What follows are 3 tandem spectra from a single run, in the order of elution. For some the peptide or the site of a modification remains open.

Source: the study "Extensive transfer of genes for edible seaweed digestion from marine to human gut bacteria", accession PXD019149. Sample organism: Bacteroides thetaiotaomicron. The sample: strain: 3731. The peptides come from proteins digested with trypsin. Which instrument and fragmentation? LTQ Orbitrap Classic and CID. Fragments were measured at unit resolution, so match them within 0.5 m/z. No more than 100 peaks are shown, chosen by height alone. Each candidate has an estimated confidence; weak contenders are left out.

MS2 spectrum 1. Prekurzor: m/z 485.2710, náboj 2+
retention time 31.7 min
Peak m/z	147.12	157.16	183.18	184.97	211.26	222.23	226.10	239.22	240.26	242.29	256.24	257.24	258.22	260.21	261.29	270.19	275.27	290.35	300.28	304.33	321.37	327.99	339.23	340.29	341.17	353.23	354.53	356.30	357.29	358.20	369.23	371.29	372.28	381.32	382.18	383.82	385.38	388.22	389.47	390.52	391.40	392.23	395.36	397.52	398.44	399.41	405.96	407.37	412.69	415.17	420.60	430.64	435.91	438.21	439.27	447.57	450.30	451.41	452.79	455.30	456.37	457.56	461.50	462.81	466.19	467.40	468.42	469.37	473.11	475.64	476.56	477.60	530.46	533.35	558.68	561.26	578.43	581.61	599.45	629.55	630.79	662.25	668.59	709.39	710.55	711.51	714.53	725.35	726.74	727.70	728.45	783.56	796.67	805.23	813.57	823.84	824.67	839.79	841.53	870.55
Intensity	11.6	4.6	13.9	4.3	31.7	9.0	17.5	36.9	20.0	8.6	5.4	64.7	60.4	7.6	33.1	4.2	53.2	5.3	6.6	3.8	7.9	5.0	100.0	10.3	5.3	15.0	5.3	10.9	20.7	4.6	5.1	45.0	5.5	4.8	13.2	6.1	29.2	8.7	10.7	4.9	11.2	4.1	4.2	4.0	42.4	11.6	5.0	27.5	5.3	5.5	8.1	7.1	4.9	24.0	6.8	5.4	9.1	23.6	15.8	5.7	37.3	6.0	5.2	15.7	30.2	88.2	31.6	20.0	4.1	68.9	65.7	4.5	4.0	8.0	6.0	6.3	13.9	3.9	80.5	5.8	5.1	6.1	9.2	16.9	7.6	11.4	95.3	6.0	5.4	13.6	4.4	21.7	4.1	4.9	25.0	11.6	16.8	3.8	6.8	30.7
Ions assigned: none
Putative peptide: unassigned

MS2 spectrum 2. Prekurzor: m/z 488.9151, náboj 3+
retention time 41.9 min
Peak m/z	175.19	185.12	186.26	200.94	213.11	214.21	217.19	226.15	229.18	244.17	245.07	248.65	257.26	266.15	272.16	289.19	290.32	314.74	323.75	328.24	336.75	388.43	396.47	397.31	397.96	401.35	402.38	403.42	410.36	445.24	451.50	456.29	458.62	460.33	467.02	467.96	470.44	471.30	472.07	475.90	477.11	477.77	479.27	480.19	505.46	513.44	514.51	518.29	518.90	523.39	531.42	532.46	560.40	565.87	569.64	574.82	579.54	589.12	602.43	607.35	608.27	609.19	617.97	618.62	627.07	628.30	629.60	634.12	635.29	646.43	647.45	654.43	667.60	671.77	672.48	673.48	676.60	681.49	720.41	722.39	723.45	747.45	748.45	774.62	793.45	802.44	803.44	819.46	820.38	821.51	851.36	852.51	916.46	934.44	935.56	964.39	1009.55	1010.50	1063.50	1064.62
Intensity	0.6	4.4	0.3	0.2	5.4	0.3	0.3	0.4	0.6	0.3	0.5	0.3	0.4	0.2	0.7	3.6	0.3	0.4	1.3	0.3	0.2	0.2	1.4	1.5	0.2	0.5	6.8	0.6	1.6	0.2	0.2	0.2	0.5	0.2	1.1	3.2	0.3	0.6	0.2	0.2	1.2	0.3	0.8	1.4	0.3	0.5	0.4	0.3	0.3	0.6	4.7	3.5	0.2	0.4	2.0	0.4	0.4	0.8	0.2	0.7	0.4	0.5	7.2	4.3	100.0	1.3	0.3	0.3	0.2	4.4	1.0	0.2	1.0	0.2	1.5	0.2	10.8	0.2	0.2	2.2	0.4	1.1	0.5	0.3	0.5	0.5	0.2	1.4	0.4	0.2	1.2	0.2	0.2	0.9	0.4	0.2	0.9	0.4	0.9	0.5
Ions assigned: none
Putative peptide: no reliable match

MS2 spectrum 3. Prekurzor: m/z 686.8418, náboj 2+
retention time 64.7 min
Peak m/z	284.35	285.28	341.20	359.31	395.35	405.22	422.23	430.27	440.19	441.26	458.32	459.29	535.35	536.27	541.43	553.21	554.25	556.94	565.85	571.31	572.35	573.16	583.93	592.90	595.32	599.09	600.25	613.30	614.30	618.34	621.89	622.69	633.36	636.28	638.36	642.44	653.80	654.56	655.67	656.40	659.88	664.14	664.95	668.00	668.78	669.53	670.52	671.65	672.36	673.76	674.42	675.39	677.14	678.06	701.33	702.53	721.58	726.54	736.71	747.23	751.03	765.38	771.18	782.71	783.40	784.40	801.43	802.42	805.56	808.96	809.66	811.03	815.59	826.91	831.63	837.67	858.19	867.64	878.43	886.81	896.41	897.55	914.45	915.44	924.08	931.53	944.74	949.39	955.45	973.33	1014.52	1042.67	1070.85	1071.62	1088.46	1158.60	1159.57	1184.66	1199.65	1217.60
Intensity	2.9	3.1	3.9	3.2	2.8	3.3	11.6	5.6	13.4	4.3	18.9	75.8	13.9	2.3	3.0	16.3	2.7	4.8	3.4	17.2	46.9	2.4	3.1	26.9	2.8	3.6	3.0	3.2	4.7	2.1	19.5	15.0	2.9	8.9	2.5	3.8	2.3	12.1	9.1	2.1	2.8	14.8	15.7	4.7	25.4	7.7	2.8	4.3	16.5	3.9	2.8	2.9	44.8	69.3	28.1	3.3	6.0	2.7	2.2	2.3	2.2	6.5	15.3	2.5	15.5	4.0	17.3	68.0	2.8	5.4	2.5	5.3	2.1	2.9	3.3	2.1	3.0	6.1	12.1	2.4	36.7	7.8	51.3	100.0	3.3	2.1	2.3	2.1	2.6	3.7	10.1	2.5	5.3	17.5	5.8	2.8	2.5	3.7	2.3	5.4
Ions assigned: none
Putative peptide: unidentified